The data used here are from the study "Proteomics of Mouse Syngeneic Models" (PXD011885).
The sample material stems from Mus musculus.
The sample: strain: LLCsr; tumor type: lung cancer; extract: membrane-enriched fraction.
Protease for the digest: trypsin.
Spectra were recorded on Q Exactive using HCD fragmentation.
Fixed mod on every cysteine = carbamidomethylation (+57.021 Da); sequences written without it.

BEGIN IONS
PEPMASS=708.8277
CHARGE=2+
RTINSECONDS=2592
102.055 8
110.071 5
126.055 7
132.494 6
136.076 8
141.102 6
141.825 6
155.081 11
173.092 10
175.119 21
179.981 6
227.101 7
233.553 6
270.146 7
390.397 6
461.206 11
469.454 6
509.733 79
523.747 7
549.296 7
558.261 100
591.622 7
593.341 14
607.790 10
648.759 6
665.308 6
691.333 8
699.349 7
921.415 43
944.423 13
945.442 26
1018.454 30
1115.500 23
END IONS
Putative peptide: ATEPPPCDVSTSR [0.99]
Calculated mass: 1415.6351 Da; Precursor error: +4.1 ppm; Matched intensity: 67%; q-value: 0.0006; Neutral mass: 1415.641 Da; Order not fixed by the main ion series: A1-T2, P6-D8, V9-S12
Annotated peaks:
175.119	y1
549.296	y5
921.415	y8
461.206	y8++
1018.454	y9
509.733	y9++
1115.500	y10
558.261	y10++
173.092	b2
155.081	b2-H2O
227.101	int. EP
102.055	Imm-E